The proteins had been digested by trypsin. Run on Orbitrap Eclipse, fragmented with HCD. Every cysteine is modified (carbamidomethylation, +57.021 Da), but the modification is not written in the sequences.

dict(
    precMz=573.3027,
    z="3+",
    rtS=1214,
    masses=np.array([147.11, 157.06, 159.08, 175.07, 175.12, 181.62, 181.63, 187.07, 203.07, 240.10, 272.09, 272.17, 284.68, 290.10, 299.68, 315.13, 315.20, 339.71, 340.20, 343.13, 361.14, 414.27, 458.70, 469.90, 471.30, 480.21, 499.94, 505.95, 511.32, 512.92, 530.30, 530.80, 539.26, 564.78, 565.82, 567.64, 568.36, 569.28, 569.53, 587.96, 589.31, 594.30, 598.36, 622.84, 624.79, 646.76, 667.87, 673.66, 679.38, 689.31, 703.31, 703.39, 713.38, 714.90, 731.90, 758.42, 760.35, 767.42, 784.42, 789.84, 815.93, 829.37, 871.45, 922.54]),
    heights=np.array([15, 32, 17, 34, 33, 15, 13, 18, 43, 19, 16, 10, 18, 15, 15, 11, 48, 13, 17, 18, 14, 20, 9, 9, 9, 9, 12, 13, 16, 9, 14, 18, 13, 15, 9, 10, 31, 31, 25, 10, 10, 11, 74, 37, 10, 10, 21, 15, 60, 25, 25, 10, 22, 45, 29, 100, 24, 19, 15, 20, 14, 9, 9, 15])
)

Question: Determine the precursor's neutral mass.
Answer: Result 1716.886 Da; calc: (m/z − 1.00728) × 3.

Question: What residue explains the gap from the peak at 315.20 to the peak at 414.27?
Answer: The separation is 99.07, consistent with valine (V) at residue mass 99.07.

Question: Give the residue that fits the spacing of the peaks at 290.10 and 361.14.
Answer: The spacing of 71.04 matches alanine (A), whose residue mass is 71.04.

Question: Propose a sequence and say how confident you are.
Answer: {"SDSALNAHGPEKPVPAK": "99%"}

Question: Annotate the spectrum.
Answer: 758.42 (y15++), 679.38 (y13++), 315.20 (y3), 714.90 (y14++), 203.07 (b2), 622.84 (y12++), 175.07 (a2), 414.27 (y4), 343.13 (b4-H2O), 159.08 (int(SA)), 272.09 (b3-H2O), 511.32 (y5), 290.10 (b3), 147.11 (y1), 922.54 (y9), 815.93 (y16++), 361.14 (b4), 530.30 (y10++), 505.95 (y15+++), 565.82 (y11++)